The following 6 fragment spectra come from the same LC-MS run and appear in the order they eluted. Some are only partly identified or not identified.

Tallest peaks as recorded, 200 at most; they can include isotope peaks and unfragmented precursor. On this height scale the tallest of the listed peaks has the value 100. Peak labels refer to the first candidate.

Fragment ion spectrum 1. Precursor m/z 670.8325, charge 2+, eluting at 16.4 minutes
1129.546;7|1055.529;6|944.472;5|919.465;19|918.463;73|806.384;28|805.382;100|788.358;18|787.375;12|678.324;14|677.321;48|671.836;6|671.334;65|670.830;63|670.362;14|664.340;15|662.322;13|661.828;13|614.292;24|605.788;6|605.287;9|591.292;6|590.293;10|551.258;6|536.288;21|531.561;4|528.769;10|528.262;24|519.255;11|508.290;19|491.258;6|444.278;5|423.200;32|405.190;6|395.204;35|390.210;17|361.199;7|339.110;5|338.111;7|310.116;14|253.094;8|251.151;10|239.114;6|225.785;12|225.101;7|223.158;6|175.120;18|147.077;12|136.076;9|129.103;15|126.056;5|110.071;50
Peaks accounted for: {"175.120": "y1+", "390.210": "y3+", "519.255": "y4+", "590.293": "y5+", "677.321": "y6+", "805.382": "y7+", "918.463": "y8+", "1055.529": "y9+", "528.262": "y9++", "614.292": "y11++", "423.200": "b4+", "536.288": "b5+", "664.340": "b6+", "787.375": "y7-H2O+", "788.358": "y7-NH3+", "605.287": "y11-H2O++", "405.190": "b4-H2O+", "395.204": "a4+", "508.290": "a5+", "661.828": "prec-H2O++", "670.830": "prec++", "223.158": "int(HL-CO)", "225.101": "int(DH-CO)", "251.151": "int(HL)", "253.094": "int(DH)", "310.116": "int(GDH)", "110.071": "immonium H", "528.769": "y9++ isotope", "591.292": "y5+ isotope", "605.788": "y11-H2O++ isotope", "671.334": "prec++ isotope", "671.836": "prec++ 2nd isotope", "678.324": "y6+ isotope", "806.384": "y7+ isotope", "919.465": "y8+ isotope"}
Plausible peptides:
1. IGDHLQSAESQR (confidence 70%)
2. IGDHLQSADTQR (confidence 30%)
Different peptides fit this precursor.

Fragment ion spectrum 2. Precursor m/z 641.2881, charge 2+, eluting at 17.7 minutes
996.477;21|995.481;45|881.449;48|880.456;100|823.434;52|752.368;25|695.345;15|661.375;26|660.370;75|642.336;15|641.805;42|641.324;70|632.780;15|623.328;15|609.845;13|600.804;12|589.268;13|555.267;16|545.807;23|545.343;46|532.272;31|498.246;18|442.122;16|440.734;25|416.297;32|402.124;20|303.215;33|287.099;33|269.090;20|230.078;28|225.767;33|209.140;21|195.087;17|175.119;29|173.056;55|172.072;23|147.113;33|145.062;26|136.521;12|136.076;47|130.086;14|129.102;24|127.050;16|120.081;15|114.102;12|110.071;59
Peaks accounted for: {"147.113": "y1+", "303.215": "y2+", "416.297": "y3+", "545.343": "y4+", "660.370": "y5+", "823.434": "y6+", "880.456": "y7+", "440.734": "y7++", "995.481": "y8+", "498.246": "y8++", "555.267": "y9++", "173.056": "b2+", "287.099": "b3+", "402.124": "b4+", "129.102": "y1-H2O+", "130.086": "y1-NH3+", "269.090": "b3-H2O+", "442.122": "b5-NH3+", "145.062": "a2+", "632.780": "prec-NH3++", "172.072": "int(GN)", "230.078": "int(ND)", "136.076": "immonium Y", "661.375": "y5+ isotope", "996.477": "y8+ isotope"}
Plausible peptides:
1. N[Deamidated]GNDGYDEIRK (confidence 95%)
Mass error: -1.3 ppm

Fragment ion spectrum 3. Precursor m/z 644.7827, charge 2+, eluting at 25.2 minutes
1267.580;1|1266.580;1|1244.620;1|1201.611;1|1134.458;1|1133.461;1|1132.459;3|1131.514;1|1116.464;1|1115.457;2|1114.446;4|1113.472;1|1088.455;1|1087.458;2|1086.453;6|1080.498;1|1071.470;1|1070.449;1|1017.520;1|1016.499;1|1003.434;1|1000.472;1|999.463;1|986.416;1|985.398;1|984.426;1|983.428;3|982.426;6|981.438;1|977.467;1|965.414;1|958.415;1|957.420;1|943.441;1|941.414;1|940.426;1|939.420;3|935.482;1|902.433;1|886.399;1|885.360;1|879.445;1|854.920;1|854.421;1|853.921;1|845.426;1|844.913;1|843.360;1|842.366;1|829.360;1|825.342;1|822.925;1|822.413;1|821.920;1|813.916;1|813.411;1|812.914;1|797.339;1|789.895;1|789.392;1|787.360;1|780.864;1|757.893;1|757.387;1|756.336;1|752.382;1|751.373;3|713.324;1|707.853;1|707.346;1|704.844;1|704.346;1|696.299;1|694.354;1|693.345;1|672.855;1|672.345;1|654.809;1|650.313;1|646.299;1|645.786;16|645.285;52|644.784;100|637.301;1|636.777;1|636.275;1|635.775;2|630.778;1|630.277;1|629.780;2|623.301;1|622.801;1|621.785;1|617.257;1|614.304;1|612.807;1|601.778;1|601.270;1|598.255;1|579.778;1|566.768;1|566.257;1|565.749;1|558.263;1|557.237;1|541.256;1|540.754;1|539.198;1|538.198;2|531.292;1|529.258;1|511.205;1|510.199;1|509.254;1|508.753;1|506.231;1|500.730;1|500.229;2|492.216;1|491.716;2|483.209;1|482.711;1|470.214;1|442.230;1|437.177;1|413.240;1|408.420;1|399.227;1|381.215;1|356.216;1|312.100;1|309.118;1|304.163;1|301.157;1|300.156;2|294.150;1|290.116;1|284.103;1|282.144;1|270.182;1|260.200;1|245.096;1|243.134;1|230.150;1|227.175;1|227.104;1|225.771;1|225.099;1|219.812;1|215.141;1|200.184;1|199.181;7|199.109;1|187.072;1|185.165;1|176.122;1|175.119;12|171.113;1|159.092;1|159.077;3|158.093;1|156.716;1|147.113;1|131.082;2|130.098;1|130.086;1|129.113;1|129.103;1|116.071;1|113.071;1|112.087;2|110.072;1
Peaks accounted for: {"175.119": "y1+", "304.163": "y2+", "531.292": "y4+", "694.354": "y5+", "751.373": "y6+", "999.463": "y8+", "500.229": "y8++", "565.749": "y9++", "601.270": "y10++", "159.077": "b2+", "290.116": "b3+", "538.198": "b5+", "985.398": "b9+", "1114.446": "b10+", "158.093": "y1-NH3+", "885.360": "y7-NH3+", "981.438": "y8-H2O+", "982.426": "y8-NH3+", "491.716": "y8-NH3++", "1113.472": "y9-NH3+", "557.237": "y9-NH3++", "131.082": "a2+", "510.199": "a5+", "1086.453": "a10+", "635.775": "prec-H2O++", "644.784": "prec++", "696.299": "int(PE[Cation:Na]GYVQ)", "112.087": "immonium R-NH3", "129.113": "immonium R", "176.122": "y1+ isotope", "492.216": "y8-NH3++ isotope", "500.730": "y8++ isotope", "511.205": "a5+ isotope", "539.198": "b5+ isotope", "636.275": "prec-H2O++ isotope", "636.777": "prec-H2O++ 2nd isotope", "645.285": "prec++ isotope", "645.786": "prec++ 2nd isotope", "752.382": "y6+ isotope", "983.428": "y8-NH3+ isotope", "984.426": "y8-NH3+ 2nd isotope", "1000.472": "y8+ isotope", "1087.458": "a10+ isotope", "1088.455": "a10+ 2nd isotope", "1115.457": "b10+ isotope", "1116.464": "b10+ 2nd isotope"}
Plausible peptides:
1. SAMPEGYVQER with a sodium ion in place of a proton (+21.982 Da); the site is not settled (confidence 90%)

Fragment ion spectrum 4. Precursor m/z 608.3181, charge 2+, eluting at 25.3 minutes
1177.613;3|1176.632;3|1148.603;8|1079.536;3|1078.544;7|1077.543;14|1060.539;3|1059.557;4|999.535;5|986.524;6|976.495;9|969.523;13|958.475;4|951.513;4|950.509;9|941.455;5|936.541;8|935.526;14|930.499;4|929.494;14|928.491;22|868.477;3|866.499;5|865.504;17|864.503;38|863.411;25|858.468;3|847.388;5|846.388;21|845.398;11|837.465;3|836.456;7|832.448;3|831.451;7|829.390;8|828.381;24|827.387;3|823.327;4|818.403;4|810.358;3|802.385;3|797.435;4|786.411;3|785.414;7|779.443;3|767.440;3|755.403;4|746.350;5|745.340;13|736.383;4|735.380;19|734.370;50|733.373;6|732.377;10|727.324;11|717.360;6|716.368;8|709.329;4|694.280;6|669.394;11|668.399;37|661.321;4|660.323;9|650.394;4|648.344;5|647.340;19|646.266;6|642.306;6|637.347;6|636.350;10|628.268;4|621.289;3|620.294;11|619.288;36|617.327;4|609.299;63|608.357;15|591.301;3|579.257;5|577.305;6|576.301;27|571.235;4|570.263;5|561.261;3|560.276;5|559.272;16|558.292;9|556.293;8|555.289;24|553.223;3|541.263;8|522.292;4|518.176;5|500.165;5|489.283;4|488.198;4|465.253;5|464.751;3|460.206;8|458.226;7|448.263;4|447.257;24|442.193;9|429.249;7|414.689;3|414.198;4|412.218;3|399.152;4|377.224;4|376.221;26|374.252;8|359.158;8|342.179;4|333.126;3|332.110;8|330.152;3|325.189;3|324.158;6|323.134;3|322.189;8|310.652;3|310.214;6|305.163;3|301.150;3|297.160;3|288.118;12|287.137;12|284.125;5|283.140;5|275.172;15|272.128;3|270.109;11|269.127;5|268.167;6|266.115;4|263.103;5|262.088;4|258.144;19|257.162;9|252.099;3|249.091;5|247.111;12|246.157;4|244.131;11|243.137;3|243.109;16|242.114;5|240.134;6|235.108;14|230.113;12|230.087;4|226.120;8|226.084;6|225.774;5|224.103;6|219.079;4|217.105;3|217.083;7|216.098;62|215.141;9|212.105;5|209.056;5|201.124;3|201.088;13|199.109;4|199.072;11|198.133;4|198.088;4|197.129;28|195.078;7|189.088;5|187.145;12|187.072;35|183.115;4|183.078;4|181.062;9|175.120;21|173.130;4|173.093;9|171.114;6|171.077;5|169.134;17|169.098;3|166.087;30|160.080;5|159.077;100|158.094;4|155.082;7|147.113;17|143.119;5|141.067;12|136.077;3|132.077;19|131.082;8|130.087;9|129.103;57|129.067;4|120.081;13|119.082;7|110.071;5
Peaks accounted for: {"175.120": "y1+", "246.157": "y2+", "619.288": "y5+", "732.377": "y6+", "831.451": "y7+", "928.491": "y8+", "464.751": "y8++", "999.535": "y9+", "216.098": "b2+", "287.137": "b3+", "158.094": "y1-NH3+", "767.440": "y7-CH4SO+", "864.503": "y8-CH4SO+", "555.289": "y10-H2O++", "198.088": "b2-H2O+", "199.072": "b2-NH3+", "269.127": "b3-H2O+", "270.109": "b3-NH3+", "465.253": "b5-H2O+", "620.294": "y5+ isotope", "832.448": "y7+ isotope", "865.504": "y8-CH4SO+ isotope", "929.494": "y8+ isotope", "930.499": "y8+ 2nd isotope"}
Plausible peptides:
1. SQAPVIPM[Oxidation]EAR selected as M+1 (confidence 95%)

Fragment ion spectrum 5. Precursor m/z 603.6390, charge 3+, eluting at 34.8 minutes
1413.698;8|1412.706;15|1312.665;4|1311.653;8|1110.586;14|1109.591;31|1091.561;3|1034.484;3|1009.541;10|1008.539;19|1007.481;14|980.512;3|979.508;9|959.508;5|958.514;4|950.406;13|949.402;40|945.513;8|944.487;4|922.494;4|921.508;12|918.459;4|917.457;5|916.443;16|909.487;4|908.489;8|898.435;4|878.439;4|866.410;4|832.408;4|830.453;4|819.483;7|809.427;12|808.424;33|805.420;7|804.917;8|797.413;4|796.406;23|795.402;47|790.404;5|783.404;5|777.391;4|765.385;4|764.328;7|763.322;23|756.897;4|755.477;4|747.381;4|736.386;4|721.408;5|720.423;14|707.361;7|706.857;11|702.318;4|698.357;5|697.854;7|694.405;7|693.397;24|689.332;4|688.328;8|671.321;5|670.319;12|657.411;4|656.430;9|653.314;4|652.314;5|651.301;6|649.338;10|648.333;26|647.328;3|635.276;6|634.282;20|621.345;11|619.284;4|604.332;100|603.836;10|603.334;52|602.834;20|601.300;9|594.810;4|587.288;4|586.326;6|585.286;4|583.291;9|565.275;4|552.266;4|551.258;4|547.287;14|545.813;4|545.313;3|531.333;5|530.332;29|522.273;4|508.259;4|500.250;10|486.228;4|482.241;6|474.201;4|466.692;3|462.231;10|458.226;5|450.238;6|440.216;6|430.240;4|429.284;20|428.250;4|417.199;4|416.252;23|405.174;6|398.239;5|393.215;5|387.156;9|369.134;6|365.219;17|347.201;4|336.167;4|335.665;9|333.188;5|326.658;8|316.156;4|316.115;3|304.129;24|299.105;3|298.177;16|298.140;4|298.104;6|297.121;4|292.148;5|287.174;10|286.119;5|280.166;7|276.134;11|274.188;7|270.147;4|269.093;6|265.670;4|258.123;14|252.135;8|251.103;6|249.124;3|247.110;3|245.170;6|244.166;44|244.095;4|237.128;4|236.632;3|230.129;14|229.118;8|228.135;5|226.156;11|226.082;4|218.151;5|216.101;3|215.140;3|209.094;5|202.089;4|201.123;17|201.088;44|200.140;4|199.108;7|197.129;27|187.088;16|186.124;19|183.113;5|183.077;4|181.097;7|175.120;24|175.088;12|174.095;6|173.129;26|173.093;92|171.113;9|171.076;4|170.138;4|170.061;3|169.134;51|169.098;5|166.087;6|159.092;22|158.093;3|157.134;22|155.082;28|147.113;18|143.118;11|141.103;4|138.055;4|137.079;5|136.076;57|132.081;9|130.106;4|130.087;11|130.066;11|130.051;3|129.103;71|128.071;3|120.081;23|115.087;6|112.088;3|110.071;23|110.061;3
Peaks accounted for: {"147.113": "y1+", "244.166": "y2+", "429.284": "y4+", "530.332": "y5+", "265.670": "y5++", "693.397": "y6+", "347.201": "y6++", "808.424": "y7+", "921.508": "y8+", "1008.539": "y9+", "1109.591": "y10+", "1311.653": "y11+", "1412.706": "y12+", "706.857": "y12++", "804.917": "y14++", "201.088": "b2+", "298.140": "b3+", "129.103": "y1-H2O+", "130.087": "y1-NH3+", "226.156": "y2-H2O+", "790.404": "y7-H2O+", "647.328": "y11-H2O++", "697.854": "y12-H2O++", "747.381": "y13-H2O++", "183.077": "b2-H2O+", "173.093": "a2+", "270.147": "a3+", "280.166": "int(PVT-H2O)", "287.174": "int(TGK)", "298.177": "int(PVT)", "417.199": "int(TSLD)", "450.238": "int(YTGK)", "500.250": "int(PVTW[Oxidation])", "601.300": "int(PVTW[Oxidation]T)", "688.328": "int(PVTW[Oxidation]TS)", "136.076": "immonium Y", "159.092": "immonium W", "137.079": "immonium Y isotope", "174.095": "a2+ isotope", "202.089": "b2+ isotope", "245.170": "y2+ isotope", "531.333": "y5+ isotope", "689.332": "int(PVTW[Oxidation]TS) isotope", "694.405": "y6+ isotope", "698.357": "y12-H2O++ isotope", "707.361": "y12++ isotope", "805.420": "y14++ isotope", "809.427": "y7+ isotope", "1009.541": "y9+ isotope", "1110.586": "y10+ isotope", "1312.665": "y11+ isotope", "1413.698": "y12+ isotope"}
Plausible peptides:
1. AEPVTW[Oxidation]TSLDYTGKPK (confidence 70%)

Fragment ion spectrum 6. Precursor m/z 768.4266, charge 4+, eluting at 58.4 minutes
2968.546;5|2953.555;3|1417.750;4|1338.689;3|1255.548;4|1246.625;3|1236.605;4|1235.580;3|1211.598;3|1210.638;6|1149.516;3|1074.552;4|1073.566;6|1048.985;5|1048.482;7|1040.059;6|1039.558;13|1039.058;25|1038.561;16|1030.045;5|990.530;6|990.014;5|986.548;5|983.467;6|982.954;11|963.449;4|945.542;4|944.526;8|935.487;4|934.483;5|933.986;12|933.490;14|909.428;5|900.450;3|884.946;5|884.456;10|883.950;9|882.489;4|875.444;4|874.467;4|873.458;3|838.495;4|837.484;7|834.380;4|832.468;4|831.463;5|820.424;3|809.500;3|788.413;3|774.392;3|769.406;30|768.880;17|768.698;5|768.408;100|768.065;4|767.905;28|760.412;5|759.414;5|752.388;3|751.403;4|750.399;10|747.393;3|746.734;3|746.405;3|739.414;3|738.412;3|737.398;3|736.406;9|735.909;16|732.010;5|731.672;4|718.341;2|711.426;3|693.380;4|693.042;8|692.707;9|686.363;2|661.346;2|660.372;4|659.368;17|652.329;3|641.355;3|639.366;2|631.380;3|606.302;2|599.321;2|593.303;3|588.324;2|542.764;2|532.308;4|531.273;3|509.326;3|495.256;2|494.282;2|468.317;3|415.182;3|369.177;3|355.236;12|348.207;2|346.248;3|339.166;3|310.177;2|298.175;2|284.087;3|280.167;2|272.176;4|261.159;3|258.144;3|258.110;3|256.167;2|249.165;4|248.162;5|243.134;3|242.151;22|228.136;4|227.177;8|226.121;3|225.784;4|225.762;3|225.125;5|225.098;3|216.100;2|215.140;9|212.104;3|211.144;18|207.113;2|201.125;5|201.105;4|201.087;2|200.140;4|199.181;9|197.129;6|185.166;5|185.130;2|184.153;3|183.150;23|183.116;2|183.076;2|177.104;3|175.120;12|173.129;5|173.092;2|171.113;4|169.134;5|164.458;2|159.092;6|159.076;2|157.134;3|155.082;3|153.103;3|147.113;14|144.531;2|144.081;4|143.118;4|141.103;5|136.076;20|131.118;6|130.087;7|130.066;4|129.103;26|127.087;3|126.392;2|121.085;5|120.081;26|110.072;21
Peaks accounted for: {"147.113": "y1+", "659.368": "y5+", "774.392": "y6+", "873.458": "y7+", "986.548": "y8+", "1073.566": "y9+", "1210.638": "y10+", "1338.689": "y11+", "883.950": "y15++", "933.490": "y16++", "990.014": "y17++", "1038.561": "y18++", "692.707": "y18+++", "242.151": "b2+", "355.236": "b3+", "468.317": "b4+", "882.489": "b8+", "129.103": "y1-H2O+", "130.087": "y1-NH3+", "258.144": "y2-NH3+", "661.346": "y11-NH3++", "875.444": "y15-NH3++", "1030.045": "y18-NH3++", "225.125": "b2-NH3+", "990.530": "b18-H2O++", "415.182": "int(LEN[Deamidated]G)", "110.072": "immonium H", "660.372": "y5+ isotope", "693.042": "y18+++ isotope", "693.380": "y18+++ 2nd isotope", "874.467": "y7+ isotope", "884.456": "y15++ isotope", "933.986": "y16++ isotope", "934.483": "y16++ 2nd isotope", "1039.058": "y18++ isotope", "1039.558": "y18++ 2nd isotope", "1040.059": "y18++ 3rd isotope"}
Plausible peptides:
1. LQIILEN[Deamidated]GIPIVSNQVQHSIVDMRPQK (confidence 70%)
2. LQIILENGIPIVSNQVQHSIVDMRPQK selected as M+1 (confidence 20%)
Either deamidation, or the instrument picked a heavier isotope.

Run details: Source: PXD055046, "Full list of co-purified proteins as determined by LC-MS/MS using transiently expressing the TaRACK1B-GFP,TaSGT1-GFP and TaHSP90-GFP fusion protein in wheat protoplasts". Sample species: Triticum aestivum. Protoplasts harvested 16 h after transfection, lysed, immunoprecipitated on beads, glycine elution; SDS lysis, overnight trypsin digestion, C18 desalting; nanoLC (Easy nLC) Q Exactive LC-MS/MS, data-dependent acquisition. Sample details: material: protoplasts; genotype: transient expression of TaSGT1-GFP; treatment: bait TaSGT1-GFP; time: 16 h after transfection; extract: immunoprecipitation eluate. The protein sample was treated with trypsin for digestion. Fragmented using HCD.